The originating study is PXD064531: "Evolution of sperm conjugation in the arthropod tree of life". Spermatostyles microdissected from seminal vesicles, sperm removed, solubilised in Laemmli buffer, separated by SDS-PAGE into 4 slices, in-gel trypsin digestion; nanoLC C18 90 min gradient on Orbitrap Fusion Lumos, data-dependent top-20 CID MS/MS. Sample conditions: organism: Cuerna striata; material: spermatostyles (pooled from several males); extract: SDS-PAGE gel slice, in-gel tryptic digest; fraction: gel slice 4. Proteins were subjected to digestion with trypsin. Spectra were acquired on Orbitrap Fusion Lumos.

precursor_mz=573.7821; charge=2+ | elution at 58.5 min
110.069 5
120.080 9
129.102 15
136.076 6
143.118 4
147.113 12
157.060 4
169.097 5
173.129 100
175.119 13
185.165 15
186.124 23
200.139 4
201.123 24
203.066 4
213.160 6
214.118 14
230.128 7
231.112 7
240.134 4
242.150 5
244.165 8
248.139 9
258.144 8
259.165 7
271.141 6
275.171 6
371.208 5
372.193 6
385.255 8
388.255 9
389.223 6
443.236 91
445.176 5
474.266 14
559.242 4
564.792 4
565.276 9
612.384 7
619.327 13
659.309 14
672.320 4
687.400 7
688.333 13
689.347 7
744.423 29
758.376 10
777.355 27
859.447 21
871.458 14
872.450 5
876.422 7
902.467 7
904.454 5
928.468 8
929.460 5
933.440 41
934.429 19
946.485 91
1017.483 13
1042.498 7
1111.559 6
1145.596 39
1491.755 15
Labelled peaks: 175.119 -> y_1+, 186.124 -> a_2+, 214.118 -> b_2+, 271.141 -> b_3+, 474.266 -> y_4+, 777.355 -> y_7+, 876.422 -> y_8+, 933.440 -> y_9+
Candidate peptides:
#1 NVGVGMDGIER	very high
Mods: none | Molecular formula: C46H79N15O17S | Mass error: -0.2 ppm | Explained intensity: 16% | Bonds covered: 5 of 10 | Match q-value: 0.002 | Protein: Secreted protein (g.18924, A0A1B6F0V6) | Position in protein: 85-95 | Observed mass: 1145.550 Da | Order not shown by the fragments: N1-V2, G5-D7, G8-E10
Looks chimeric with: QFLVTDPNGR [z=2] - 443.236 -> y_4+, 659.309 -> y_6+, 758.376 -> y_7+, 871.458 -> y_8+